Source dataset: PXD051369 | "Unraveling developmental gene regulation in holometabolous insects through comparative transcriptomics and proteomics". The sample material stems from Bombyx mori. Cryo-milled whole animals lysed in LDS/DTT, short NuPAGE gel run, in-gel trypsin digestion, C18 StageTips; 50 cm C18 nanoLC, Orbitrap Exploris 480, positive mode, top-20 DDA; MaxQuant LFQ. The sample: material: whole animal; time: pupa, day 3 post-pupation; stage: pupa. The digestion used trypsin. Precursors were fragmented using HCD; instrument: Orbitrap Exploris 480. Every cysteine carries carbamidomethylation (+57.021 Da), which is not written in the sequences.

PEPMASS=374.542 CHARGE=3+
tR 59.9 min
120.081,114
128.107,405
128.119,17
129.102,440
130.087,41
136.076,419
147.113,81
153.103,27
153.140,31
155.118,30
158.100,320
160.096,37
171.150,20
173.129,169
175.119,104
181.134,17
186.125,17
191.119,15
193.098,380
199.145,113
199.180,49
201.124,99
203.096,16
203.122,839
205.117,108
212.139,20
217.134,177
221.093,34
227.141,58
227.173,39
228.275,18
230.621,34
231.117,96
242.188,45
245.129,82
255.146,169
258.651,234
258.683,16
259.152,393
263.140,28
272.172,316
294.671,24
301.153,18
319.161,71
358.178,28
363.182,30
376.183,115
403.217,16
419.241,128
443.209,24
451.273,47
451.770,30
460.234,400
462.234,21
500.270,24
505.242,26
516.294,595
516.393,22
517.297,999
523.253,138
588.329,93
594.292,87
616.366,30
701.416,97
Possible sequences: {"GYSLLKPMGR": "99%"}
Mods: none | Formula: C50H84N14O13S | Calculated monoisotopic mass: 1120.6063 Da | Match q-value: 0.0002 | Protein: Enoyl reductase (ER) domain-containing protein (100101183, A0A8R2C9J6) | Location: 271-280 | Order not fixed by the main ion series: G1-Y2, M8-G9
Fragment matches: 136.076 -> Imm-Y, 460.234 -> y4+, 193.098 -> a2+, 272.172 -> y7+++, 175.119 -> y1+, 701.416 -> y6+, 588.329 -> y5+, 451.273 -> y8++, 221.093 -> b2+, 230.621 -> y4++, 363.182 -> y3+, 294.671 -> y5++, 443.209 -> y4-NH3+